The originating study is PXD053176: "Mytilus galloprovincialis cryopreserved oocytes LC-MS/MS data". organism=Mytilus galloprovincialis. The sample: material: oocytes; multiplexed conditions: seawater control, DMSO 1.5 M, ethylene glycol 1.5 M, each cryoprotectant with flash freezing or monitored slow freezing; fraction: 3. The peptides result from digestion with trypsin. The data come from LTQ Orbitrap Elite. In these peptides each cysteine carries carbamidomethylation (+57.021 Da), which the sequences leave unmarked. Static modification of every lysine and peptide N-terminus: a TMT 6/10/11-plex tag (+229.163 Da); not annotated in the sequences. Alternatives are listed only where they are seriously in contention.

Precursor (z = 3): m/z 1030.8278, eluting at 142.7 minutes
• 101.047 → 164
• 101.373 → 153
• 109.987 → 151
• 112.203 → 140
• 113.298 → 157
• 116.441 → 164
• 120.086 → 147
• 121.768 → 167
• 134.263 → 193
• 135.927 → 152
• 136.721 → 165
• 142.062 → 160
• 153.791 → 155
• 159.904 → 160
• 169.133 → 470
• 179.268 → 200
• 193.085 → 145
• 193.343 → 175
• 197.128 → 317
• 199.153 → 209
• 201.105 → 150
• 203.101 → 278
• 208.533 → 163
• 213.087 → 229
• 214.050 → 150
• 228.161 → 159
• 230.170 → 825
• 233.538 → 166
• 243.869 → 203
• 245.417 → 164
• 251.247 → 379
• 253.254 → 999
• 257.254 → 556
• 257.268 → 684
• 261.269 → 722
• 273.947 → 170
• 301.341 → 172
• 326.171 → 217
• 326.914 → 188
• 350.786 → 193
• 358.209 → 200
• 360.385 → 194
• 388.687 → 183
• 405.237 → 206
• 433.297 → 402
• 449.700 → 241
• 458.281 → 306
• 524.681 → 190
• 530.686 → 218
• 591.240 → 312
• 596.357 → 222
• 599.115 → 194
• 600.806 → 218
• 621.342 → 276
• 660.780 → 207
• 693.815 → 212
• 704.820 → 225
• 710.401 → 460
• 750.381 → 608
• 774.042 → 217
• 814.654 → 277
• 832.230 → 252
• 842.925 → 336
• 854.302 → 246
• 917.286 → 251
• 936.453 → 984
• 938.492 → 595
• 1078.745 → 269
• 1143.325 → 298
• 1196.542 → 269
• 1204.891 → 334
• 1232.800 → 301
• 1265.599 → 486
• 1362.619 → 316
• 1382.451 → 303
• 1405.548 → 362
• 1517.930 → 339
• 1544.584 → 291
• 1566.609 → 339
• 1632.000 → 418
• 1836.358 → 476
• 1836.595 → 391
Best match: EVYEGEVTEMSPVETENPMGGYGK (prob. 0.90)
Elemental formula: C128[13C]8H210N28[15N]2O47S2; Theoretical neutral mass: 3089.4615 Da; Intensity explained: 22%; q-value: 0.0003; Protein: RuvB-like helicase (MGAL_10B093938, A0A8B6CPS6); Neutral mass: 3089.462 Da
Annotated peaks: 230.170 (cleaved tag) | 433.297 (y2) | 458.281 (b2) | 596.357 (y3) | 621.342 (b3) | 710.401 (y5) | 750.381 (b4) | 936.453 (b6) | 938.492 (y7) | 1265.599 (b9)